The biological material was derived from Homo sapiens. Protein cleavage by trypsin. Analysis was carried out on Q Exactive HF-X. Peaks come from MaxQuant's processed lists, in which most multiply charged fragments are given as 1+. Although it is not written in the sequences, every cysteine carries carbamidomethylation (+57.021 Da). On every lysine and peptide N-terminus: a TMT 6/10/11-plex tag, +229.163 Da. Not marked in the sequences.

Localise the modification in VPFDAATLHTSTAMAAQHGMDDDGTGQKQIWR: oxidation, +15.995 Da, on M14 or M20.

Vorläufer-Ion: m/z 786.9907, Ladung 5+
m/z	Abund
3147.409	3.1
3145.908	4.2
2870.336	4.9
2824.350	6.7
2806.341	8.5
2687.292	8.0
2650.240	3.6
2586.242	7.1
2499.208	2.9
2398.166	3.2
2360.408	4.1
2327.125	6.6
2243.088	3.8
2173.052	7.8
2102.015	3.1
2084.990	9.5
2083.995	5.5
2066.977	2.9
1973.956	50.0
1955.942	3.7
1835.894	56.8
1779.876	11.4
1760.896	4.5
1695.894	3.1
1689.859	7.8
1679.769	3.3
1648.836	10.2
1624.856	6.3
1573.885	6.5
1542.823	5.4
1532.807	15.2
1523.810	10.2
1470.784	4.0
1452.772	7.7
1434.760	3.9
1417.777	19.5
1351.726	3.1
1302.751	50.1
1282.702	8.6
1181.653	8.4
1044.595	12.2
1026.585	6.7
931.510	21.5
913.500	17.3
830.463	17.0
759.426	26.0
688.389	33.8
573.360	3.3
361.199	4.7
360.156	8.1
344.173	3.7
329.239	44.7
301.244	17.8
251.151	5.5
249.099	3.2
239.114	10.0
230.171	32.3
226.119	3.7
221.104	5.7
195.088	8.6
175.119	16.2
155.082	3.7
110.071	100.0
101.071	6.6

Compatible with y14 at 1835.894 and y18 at 2243.088: M14. Not compatible: M20. The position is M14, as in VPFDAATLHTSTAM(ox)AAQHGMDDDGTGQKQIWR.

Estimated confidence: 98%
Marked peaks:
| m/z | ion |
|---|---|
| 175.12 | y1 |
| 361.20 | y2 |
| 1302.75 | y9 |
| 1417.78 | y10 |
| 1532.81 | y11 |
| 1835.89 | y14 |
| 2243.09 | y18 |
| 329.24 | b1 |
| 573.36 | b3 |
| 688.39 | b4 |
| 759.43 | b5 |
| 830.46 | b6 |
| 931.51 | b7 |
| 1044.60 | b8 |
| 1181.65 | b9 |
| 1282.70 | b10 |
| 1470.78 | b12 |
| 344.17 | y2-NH3 |
| 1955.94 | y15-NH3 |
| 2084.00 | y16-NH3 |
| 2870.34 | y24-NH3 |
| 913.50 | b7-H2O |
| 1026.59 | b8-H2O |
| 1351.73 | b11-H2O |
| 1452.77 | b12-H2O |
| 1523.81 | b13-H2O |
| 1624.86 | b14-CH4SO |
| 1695.89 | b15-CH4SO |
| 301.24 | a1 |
| 195.09 | internal HG |
| 221.10 | internal HT-H2O |
| 239.11 | internal HT |
| 251.15 | internal LH |
| 360.16 | internal PFD |
| 101.07 | Imm-Q |
| 110.07 | Imm-H |
| 230.17 | intact tag |
| 2084.99 | y16-NH3 M+1 |